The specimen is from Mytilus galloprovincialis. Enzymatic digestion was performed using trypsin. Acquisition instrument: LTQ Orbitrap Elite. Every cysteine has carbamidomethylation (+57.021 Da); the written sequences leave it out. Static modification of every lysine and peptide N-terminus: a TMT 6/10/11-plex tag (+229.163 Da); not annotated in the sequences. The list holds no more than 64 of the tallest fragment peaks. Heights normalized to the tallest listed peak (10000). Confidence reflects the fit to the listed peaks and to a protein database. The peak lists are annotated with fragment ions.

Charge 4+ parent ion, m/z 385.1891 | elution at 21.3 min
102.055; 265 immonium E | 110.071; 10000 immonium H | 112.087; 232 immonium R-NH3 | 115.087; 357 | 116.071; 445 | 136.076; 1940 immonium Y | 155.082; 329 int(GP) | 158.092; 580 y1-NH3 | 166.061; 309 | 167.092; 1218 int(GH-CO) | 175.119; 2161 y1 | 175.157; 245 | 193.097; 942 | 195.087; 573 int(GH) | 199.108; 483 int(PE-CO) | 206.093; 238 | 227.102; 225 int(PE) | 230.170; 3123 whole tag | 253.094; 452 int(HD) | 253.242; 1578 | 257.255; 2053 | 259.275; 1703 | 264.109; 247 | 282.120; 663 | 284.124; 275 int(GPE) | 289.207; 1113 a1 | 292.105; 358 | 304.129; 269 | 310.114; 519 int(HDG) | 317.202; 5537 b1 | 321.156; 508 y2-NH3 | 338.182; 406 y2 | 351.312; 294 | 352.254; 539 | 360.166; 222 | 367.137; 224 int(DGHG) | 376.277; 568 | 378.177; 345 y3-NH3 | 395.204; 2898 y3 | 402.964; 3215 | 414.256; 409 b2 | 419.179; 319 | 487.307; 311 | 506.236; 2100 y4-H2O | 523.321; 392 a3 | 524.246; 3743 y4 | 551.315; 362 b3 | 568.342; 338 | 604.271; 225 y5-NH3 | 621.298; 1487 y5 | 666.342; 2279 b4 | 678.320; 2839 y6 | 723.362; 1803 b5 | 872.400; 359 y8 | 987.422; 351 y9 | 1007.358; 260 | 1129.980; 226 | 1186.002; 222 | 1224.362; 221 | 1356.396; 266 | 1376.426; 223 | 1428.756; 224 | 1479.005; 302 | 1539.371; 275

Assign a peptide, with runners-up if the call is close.
SPHDGHGPEGYR
Certainty: secure

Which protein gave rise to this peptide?
Major facilitator superfamily (MFS) profile domain-containing protein (MGAL_10B029002, A0A8B6G4L0), residues 327 to 338.

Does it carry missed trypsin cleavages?
No.

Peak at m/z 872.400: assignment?
You are looking at y8 at m/z 872.400, which corresponds to the last 8 residues (GHGPEGYR), charge 1+.

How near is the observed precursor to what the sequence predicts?
The mass error is 0.0 ppm, as the calculated m/z is 385.1891.